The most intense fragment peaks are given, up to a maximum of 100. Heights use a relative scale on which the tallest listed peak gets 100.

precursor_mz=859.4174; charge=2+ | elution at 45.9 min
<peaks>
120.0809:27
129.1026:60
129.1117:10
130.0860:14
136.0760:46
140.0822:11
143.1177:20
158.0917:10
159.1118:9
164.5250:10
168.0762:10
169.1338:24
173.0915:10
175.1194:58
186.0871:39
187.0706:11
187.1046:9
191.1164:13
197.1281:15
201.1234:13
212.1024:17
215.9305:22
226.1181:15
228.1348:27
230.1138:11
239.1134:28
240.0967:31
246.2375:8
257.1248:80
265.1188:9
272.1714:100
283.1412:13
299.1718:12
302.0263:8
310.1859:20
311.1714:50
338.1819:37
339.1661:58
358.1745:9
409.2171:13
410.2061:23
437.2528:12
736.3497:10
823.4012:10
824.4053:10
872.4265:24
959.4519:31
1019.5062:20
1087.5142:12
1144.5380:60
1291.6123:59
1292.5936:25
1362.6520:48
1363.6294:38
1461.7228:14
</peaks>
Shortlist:
1. QGAVAFGQSSGYQVYR 99%
Modified residues: none | Chemical formula: C76H112N22O24 | Cleavages seen: 11 of 15 | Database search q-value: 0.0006 | Stretches of unproven order: Q1-G2, S10-Q13
Peaks accounted for:
y1	175.1194
y2	338.1819
y3	437.2528
y7	872.4265
y8	959.4519
y9	1087.5142
y10	1144.5380
y11	1291.6123
y12	1362.6520
y13	1461.7228
b2	186.0871
b3	257.1248
b2-H2O	168.0762
b3-H2O	239.1134
b3-NH3	240.0967
b4-NH3	339.1661
b5-H2O	409.2171
b5-NH3	410.2061
b14-NH3	1363.6294
a2	158.0917
int. QV	228.1348
int. GAVA	299.1718
F immonium	120.0809
Y immonium	136.0760

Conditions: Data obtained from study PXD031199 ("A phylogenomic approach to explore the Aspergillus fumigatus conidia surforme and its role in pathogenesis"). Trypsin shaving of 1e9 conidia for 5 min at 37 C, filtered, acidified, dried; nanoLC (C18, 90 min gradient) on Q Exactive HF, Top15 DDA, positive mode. Experimental condition: material: conidial surface peptides (trypsin shaving); medium: potato dextrose agar. Proteins were digested with trypsin. Data acquired on Q Exactive HF.